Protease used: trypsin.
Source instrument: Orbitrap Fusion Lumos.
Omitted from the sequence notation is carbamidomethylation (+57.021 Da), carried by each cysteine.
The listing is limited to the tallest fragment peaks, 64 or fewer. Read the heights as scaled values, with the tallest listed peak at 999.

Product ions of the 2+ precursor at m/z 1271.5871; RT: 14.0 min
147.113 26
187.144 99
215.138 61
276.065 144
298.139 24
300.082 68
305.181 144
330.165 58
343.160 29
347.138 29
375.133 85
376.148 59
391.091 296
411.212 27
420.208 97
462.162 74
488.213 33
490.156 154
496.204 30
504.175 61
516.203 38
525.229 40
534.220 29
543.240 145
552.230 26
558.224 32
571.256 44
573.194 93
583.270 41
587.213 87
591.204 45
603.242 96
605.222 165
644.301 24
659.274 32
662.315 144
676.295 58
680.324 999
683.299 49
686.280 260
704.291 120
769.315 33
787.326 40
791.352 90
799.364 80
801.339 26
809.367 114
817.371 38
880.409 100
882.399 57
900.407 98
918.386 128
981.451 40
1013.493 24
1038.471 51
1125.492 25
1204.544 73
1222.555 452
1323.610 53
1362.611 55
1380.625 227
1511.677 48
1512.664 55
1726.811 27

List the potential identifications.
TIDCDVITLMGTPSGTAEPYDGTK
Certainty: 99%

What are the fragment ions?
m/z 147.113: y1
m/z 187.144: a2
m/z 215.138: b2
m/z 276.065: int. DC
m/z 298.139: int. AEP
m/z 305.181: y3
m/z 330.165: b3
m/z 343.160: int. GTPS
m/z 375.133: int. CDV
m/z 376.148: int. PYD
m/z 391.091: int. DCD
m/z 420.208: y4
m/z 488.213: int. CDVI
m/z 490.156: int. DCDV
m/z 504.175: int. IDCD
m/z 534.220: int. PYDGT
m/z 543.240: int. PSGTAE
m/z 583.270: y5
m/z 587.213: b5-H2O
m/z 605.222: b5
m/z 676.295: a6
m/z 680.324: y6
m/z 686.280: b6-H2O
m/z 704.291: b6
m/z 791.352: y7-H2O
m/z 799.364: b7-H2O
m/z 809.367: y7
m/z 817.371: b7
m/z 880.409: y8
m/z 900.407: b8-H2O
m/z 981.451: y9
m/z 1013.493: b9-H2O
m/z 1038.471: y10
m/z 1204.544: y12-H2O
m/z 1222.555: y12
m/z 1323.610: y13
m/z 1362.611: y14-H2O
m/z 1380.625: y14
m/z 1511.677: y15

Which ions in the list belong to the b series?
b2, b3, b5, b6 and b7.

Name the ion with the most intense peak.
That peak, m/z 680.324, is y6: the last 6 residues (PYDGTK), charge 1+.